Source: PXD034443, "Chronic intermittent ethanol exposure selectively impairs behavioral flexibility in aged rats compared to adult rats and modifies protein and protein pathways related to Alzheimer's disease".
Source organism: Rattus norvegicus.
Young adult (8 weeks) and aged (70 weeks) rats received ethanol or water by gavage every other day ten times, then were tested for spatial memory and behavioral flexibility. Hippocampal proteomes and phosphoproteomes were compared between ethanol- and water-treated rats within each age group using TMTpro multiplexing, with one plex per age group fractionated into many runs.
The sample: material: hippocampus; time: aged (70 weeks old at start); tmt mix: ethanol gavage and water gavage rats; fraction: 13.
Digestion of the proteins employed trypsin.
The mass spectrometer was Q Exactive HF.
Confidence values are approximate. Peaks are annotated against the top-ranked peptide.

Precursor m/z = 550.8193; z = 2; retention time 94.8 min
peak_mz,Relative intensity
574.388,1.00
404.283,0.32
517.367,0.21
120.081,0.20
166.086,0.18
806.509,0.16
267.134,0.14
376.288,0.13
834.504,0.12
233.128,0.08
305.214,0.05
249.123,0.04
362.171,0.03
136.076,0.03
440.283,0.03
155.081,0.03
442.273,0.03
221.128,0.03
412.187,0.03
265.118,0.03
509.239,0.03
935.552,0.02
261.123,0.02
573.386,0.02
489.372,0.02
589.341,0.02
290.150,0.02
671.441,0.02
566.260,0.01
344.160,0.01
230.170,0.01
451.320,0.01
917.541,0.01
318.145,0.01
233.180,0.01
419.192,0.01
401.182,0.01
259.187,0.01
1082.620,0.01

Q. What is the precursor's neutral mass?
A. Computed: 1099.624 Da. Method: (m/z − 1.00728) × 2.

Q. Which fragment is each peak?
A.
120.081  immonium F
136.076  immonium Y
155.081  int(GP)
166.086  y1
233.128  int(PY-CO)
249.123  y2-H2O
261.123  int(PY)
265.118  int(YT)
267.134  y2
305.214  whole tag
318.145  int(GPY)
344.160  int(PYT-H2O)
362.171  int(PYT)
376.288  a1
404.283  b1
412.187  y3-H2O
419.192  int(GPYT)
489.372  a2
509.239  y4-H2O
517.367  b2
566.260  y5-H2O
574.388  b3
671.441  b4
806.509  a5
834.504  b5
917.541  b6-H2O
935.552  b6

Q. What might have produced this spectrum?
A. (tmtpro)-VLGPYTF
Confidence in the match: 0.99

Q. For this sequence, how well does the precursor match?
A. Theoretical m/z 550.8192; mass error +0.2 ppm.

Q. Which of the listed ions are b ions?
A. b1, b2, b3, b4, b5 and b6.